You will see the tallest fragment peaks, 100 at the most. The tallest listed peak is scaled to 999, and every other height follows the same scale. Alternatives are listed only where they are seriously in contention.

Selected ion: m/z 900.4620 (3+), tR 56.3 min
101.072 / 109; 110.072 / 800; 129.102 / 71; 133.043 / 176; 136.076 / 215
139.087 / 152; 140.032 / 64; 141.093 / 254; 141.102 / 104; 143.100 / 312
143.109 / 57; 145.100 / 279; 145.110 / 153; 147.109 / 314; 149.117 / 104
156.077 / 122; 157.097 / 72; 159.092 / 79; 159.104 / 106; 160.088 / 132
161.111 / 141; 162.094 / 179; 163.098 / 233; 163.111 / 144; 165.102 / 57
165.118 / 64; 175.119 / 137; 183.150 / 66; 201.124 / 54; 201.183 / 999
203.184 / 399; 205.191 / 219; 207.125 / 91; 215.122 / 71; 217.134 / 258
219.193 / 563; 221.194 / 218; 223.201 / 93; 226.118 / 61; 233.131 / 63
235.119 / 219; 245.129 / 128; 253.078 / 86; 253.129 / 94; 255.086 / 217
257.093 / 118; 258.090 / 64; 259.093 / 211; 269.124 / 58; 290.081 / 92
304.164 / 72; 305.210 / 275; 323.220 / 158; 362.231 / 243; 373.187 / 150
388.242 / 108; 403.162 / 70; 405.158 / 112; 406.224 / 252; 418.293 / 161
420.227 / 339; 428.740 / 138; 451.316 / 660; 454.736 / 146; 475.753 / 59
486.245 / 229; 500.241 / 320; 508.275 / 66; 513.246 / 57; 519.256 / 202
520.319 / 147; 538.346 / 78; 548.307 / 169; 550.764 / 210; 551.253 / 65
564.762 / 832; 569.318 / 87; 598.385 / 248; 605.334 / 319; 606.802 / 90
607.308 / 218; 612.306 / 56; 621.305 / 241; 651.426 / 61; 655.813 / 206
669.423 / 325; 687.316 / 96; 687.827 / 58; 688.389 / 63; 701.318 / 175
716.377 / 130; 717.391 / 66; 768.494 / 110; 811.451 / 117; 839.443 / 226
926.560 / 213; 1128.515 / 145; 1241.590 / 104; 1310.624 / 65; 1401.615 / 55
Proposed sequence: (itraq8)-GWGPHC(cam)EIC(cam)PFQGTVAFK(itraq8)
Confidence in the match: firm
Formula: C109[13C]14H183N31[15N]2O31S2 | Monoisotopic mass: 2698.3610 Da | Precursor mass error: +1.2 ppm | Intensity explained: 38% | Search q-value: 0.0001 | From protein: Fibrillin-1 (FBN1, P35555) | Location: 2370-2387 | Precursor neutral mass: 2698.364 Da
Matched peaks:
m/z 564.762: b7^2+
m/z 110.072: imm(H)
m/z 451.316: y1
m/z 420.227: b5^2+
m/z 669.423: y3
m/z 500.241: b6^2+
m/z 605.334: b3
m/z 305.210: tag ion
m/z 598.385: y2
m/z 362.231: b1
m/z 621.305: b8^2+
m/z 839.443: b5
m/z 926.560: y6
m/z 133.043: imm(C(cam))
m/z 701.318: b9^2+
m/z 548.307: b2
m/z 373.187: PFQ internal
m/z 520.319: a2
m/z 1128.515: b7
m/z 811.451: a5
m/z 405.158: C(cam)PF internal
m/z 768.494: y4
m/z 101.072: imm(Q)
m/z 1241.590: b8
m/z 159.092: imm(W)
m/z 403.162: C(cam)EI internal
m/z 612.306: b8-H2O^2+
m/z 1401.615: b9

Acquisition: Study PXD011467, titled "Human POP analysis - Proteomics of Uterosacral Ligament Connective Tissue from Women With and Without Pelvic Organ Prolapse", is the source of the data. Species of origin: Homo sapiens. Protein digestion was performed with trypsin. The peptides were measured on Q Exactive.